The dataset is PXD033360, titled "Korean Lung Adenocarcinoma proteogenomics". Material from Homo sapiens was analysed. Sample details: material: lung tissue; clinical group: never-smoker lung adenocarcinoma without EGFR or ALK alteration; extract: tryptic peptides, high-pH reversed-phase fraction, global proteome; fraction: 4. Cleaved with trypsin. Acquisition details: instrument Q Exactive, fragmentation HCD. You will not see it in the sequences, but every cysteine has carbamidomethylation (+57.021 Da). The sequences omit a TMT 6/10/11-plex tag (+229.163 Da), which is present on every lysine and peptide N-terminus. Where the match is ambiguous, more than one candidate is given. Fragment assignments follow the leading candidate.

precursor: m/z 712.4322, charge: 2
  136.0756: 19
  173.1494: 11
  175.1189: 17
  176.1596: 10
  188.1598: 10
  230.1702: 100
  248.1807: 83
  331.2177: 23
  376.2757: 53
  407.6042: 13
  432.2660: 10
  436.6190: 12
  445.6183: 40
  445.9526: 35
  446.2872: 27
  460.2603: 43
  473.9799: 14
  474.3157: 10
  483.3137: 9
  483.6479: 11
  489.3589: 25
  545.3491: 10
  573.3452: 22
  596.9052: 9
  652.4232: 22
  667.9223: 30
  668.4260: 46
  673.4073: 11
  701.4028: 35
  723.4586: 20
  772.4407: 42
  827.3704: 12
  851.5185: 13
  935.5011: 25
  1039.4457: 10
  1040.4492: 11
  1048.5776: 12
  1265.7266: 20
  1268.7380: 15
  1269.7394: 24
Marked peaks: y1+ (376.2757) | y2+ (489.3589) | y3+ (652.4232) | y4+ (723.4586) | y5+ (851.5185) | b1+ (331.2177) | b2+ (460.2603) | b3+ (573.3452) | b4+ (701.4028) | b5+ (772.4407) | b6+ (935.5011) | b7+ (1048.5776) | a2+ (432.2660) | a3+ (545.3491) | a4+ (673.4073) | imm. Y (136.0756) | tag ion (230.1702)
Match: TELQAYIK
Probability correct: 0.99
Could also be: none in contention
Modified residues: only the fixed ones
Molecular formula: C60[13C]8H112N12[15N]2O18
Precursor error: +0.7 ppm
Explained intensity: 50%
Cleavages seen: 7 of 7
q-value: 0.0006
Protein: Adenylyl cyclase-associated protein 1 (CAP1, Q01518)
Organism: Homo sapiens
Order taken from the database: none